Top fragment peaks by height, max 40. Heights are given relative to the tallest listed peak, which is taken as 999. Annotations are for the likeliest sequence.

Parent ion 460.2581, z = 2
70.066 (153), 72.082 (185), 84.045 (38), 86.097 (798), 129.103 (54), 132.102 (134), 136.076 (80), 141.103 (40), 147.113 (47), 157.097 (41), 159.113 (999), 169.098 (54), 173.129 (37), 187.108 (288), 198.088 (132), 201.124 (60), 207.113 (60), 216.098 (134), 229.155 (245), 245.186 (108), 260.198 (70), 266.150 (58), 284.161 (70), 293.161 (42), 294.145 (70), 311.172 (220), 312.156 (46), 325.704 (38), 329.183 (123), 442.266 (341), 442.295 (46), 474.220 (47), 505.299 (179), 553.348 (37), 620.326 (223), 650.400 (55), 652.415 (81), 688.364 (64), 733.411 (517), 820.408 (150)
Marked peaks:
  159.113 a2
  86.097 immonium L/I
  733.411 y7
  187.108 b2
  620.326 y6
  72.082 immonium V
  505.299 y5
  260.198 y2
  201.124 y4-NH3++
  129.103 y1-H2O
  169.098 b2-H2O
  147.113 y1
Sequence: SVLDSSALK - 99%
Elemental formula: C39H70N10O15 | Monoisotopic mass: 918.5022 Da | Mass error: -0.6 ppm | Bond coverage: 5 of 8 | Protein: Uncharacterized protein KIAA1671 (KIAA1671, Q9BY89) | Location: 1636-1644 | Neutral mass: 918.502 Da | Order not fixed by the main ion series: S1-V2, S5-A7

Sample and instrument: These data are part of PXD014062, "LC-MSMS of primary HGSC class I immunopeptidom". The sample was obtained from Homo sapiens. The sample: material: ovarian tumor tissue; clinical group: high-grade serous ovarian carcinoma; extract: MHC class I immunoprecipitated peptides (W6/32). The experiment did not involve protease digestion of the sample. The instrument in this experiment was Q Exactive HF.